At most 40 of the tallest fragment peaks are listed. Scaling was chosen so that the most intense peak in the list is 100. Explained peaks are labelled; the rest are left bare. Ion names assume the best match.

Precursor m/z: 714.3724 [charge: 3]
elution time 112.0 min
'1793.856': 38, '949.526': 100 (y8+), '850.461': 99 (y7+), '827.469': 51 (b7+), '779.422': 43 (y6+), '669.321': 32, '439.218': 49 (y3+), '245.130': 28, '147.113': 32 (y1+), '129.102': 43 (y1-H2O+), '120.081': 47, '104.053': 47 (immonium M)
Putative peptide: [Gln->pyro-Glu]-QIKPYTLM[Oxidation]SMVANLLYEK (prob. 55%); alternatively [Gln->pyro-Glu]-QIKPYTLMSM[Oxidation]VANLLYEK (prob. 35%)
The doubt is over which residue is modified.
Species: Homo sapiens

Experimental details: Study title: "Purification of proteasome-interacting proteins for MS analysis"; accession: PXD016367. Species: Homo sapiens. The study screens for proteins that interact with the proteasome in human HCT116 cells. Cells with an endogenous PSMD6-EGFP-3xFLAG knock-in and untagged wild-type cells were formaldehyde cross-linked, and proteasome complexes were affinity-purified with anti-FLAG beads for LC-MS/MS, with wild type as the background control. Formaldehyde cross-linking, lysis with bortezomib, anti-FLAG agarose pull-down, 3xFLAG peptide elution, decrosslinking in LDS buffer, short SDS-PAGE, in-gel trypsin digestion, LC-MS/MS on Q Exactive. Sample details: strain: HCT116; material: cells; genotype: PSMD6-EGFP-3xFLAG knock-in (homozygous); treatment: formaldehyde cross-linking 0.2%; extract: anti-FLAG pull-down, FLAG peptide elution. The protease here was trypsin. Instrument = Q Exactive; fragmentation = HCD.